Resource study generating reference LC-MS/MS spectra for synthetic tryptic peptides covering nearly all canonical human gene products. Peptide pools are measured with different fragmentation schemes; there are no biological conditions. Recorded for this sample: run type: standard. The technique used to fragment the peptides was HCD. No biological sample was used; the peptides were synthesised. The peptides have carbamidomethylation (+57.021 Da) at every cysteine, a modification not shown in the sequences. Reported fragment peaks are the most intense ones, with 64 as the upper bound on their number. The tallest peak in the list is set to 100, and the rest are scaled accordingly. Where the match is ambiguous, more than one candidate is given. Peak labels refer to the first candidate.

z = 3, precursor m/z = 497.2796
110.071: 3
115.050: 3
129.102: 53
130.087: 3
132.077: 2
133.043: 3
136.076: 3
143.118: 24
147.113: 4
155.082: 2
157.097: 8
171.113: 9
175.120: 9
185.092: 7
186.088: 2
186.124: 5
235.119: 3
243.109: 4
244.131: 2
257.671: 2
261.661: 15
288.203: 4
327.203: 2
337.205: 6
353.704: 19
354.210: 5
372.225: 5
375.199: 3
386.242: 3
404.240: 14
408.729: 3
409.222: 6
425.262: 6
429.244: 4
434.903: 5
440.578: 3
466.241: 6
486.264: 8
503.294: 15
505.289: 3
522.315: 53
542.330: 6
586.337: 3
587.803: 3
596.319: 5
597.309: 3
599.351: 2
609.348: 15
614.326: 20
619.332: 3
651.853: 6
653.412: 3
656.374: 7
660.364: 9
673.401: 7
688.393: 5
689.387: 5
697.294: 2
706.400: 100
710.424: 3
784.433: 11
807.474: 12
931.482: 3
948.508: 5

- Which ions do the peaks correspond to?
  175.12 y1 +R, 288.20 y2 +I, 425.26 y3 +H, 522.32 y4 +P, 261.66 y4++, 609.35 y5 +S, 706.40 y6 +P, 353.70 y6++, 948.51 y9 +GGQ, 596.32 y12++ +SGV, 660.36 y13++ +K, 440.58 y13+++, 171.11 b2 +AV, 386.24 b4 +KS, 542.33 b6 +GV, 599.35 b7 +G, 656.37 b8 +G, 784.43 b9 +Q, 505.29 y4-NH3, 688.39 y6-H2O, 408.73 y7-H2O++, 409.22 y7-NH3++, 931.48 y9-NH3, 466.24 y9-NH3++, 587.80 y12-NH3++, 651.85 y13-NH3++, 143.12 a2, 115.05 internal GG, 129.10 internal GV-CO, 157.10 internal GV, 185.09 internal PS, 186.09 internal GQ, 235.12 internal PH, 243.11 internal GGQ, 244.13 internal SGV, 372.23 internal VKSG, 110.07 immonium H

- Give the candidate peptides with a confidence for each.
  * AVKSGVGGQPSPHIR: secure